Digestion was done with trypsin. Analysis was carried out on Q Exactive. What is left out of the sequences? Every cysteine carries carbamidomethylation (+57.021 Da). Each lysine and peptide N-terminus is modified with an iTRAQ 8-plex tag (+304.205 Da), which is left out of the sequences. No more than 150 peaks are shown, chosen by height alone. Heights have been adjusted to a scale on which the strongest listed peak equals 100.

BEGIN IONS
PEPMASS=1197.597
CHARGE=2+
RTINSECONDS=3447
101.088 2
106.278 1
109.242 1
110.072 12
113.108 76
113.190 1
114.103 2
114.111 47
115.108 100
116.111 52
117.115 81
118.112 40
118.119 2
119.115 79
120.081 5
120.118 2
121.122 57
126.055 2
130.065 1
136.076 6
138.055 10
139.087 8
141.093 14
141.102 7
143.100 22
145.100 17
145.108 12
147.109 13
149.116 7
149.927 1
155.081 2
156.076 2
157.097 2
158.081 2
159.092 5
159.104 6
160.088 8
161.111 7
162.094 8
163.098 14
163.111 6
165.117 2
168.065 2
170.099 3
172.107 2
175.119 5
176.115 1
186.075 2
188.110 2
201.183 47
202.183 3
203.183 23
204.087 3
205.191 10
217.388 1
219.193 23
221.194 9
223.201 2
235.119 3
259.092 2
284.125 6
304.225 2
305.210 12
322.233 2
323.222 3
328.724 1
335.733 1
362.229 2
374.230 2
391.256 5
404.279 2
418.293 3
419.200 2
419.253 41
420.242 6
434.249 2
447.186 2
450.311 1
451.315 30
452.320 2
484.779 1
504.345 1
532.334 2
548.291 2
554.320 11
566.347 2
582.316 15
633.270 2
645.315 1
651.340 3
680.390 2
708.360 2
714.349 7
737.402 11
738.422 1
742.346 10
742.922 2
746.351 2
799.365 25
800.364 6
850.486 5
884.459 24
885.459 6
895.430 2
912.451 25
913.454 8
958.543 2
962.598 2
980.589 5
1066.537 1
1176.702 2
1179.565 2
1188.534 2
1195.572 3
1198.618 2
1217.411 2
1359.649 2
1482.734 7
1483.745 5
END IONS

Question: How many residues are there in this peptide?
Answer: Residues: 15.

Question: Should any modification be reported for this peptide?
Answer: Modifications to report: none.

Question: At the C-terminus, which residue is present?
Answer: It is lysine (K).

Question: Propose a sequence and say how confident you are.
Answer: NYCGLPGEYWLGNDK
Assignment confidence: very high

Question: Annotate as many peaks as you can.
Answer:
113.11: reporter ion
114.10: reporter ion
114.11: reporter ion
115.11: reporter ion
116.11: reporter ion
117.12: reporter ion
118.11: reporter ion
118.12: reporter ion
119.12: reporter ion
120.12: reporter ion
121.12: reporter ion
136.08: imm Y
159.09: imm W
284.13: internal PGE
305.21: cleaved tag
391.26: a1+
419.25: b1+
447.19: internal PGEY
451.32: y1+
452.32: y1+ isotope
554.32: a2+
566.35: y2+
582.32: b2+
680.39: y3+
714.35: a3+
737.40: y4+
742.35: b3+
746.35: internal PGEYWL
799.37: b4+
800.36: b4+ isotope
850.49: y5+
884.46: a5+
885.46: a5+ isotope
895.43: b5-NH3+
912.45: b5+
913.45: b5+ isotope
1066.54: b7+
1195.57: b8+
1482.73: y10+
1483.75: y10+ isotope

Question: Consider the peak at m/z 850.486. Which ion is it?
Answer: m/z 850.486, ion y5+, the last 5 residues (LGNDK), charge 1+.